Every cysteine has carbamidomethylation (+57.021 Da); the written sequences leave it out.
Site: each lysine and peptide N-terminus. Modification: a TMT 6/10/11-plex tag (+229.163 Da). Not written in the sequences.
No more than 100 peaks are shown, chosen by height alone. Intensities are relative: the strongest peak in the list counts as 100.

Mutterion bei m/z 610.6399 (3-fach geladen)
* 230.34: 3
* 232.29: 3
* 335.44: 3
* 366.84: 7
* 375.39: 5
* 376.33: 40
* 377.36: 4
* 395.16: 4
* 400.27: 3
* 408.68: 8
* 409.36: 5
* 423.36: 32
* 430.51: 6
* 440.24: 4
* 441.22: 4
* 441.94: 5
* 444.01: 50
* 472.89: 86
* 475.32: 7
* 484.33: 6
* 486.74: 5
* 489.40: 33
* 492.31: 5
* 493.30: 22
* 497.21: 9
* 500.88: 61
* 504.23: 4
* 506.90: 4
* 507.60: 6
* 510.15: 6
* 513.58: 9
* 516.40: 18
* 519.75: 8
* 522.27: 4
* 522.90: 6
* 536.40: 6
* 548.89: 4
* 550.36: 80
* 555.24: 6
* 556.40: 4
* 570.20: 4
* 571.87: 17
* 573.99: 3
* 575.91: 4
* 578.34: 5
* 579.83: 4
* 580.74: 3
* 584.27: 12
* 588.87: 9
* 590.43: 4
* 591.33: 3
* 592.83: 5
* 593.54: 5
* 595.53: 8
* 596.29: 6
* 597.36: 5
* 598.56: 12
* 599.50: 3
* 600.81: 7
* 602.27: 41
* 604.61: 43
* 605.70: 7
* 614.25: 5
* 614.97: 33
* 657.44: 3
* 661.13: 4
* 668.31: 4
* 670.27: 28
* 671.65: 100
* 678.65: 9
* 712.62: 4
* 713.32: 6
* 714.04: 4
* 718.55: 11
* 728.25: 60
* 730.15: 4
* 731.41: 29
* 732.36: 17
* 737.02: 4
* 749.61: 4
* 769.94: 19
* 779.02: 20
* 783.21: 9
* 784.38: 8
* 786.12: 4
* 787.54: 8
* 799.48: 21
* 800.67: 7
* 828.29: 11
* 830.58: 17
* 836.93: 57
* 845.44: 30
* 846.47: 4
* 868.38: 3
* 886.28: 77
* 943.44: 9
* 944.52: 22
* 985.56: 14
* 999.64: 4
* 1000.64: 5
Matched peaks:
395.16 → y(3)
510.15 → y(4)
670.27 → y(5)
886.28 → y(7)
444.01 → y(7)++
493.30 → y(8)++
845.44 → b(6)
944.52 → b(7)
472.89 → b(7)++
516.40 → b(8)++
718.55 → b(11)++
828.29 → b(13)++
571.87 → b(9)-H2O++
604.61 → parent-H2O+++
846.47 → b(6) 13C
What it could be: {"LFGQGLVSECDYGR": "very strong"}
Calculated monoisotopic mass: 1828.8981 Da
Bonds covered: 7 of 13
Measured neutral mass: 1828.898 Da
Stretches of unproven order: L1-L6, Y12-G13

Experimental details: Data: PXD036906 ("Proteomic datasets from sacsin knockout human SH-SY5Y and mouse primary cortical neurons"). Taxon: Mus musculus. enzyme=trypsin. Acquired with CID fragmentation. Fragment masses are of low resolution, good to about 0.5 m/z.